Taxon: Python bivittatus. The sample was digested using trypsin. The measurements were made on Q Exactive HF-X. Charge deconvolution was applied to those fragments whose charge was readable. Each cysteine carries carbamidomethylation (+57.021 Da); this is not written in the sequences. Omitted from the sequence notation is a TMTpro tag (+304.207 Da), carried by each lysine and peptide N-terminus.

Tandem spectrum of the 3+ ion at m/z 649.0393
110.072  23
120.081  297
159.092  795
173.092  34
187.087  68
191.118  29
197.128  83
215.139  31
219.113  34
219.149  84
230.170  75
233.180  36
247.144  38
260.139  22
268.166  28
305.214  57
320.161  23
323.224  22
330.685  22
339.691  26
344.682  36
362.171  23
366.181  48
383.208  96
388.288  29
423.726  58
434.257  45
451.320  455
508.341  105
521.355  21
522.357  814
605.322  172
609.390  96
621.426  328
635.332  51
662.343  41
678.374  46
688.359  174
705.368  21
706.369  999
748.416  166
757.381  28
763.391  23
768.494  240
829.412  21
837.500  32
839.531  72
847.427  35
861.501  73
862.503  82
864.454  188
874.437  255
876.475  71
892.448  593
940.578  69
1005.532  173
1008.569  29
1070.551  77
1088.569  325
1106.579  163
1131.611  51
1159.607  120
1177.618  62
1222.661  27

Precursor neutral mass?
Neutral mass = 3 × (m/z − 1.00728) = 1944.096 Da.

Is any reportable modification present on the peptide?
No modification to report.

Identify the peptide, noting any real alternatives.
EGNTWLTAFVAK
Estimated confidence: confident, 99%

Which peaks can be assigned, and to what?
immonium F	120.081
immonium W	159.092
internal TA	173.092
internal AF-CO	191.118
internal LT-H2O	197.128
internal LT	215.139
internal AF	219.113
internal FV-CO	219.149
internal FV	247.144
intact tag	305.214
internal TAF	320.161
b1	434.257
y1	451.320
y2	522.357
b3	605.322
y3	621.426
a4	678.374
b4-H2O	688.359
b4	706.369
y4	768.494
y5	839.531
a5	864.454
b5-H2O	874.437
b5	892.448
y6	940.578
b6	1005.532
b7-H2O	1088.569
b7	1106.579
b8-H2O	1159.607
b8	1177.618

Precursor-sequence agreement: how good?
m/z (calc) = 649.0395; error = -0.3 ppm.

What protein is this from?
Alpha-2-macroglobulin-like protein 1 (LOC103063139, A0A9F5J6T7), residues 1033 to 1044.

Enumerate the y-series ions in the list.
y1, y2, y3, y4, y5 and y6.

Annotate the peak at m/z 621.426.
The peak at m/z 621.426 comes from y3, that is, the last 3 residues (VAK), charge 1+.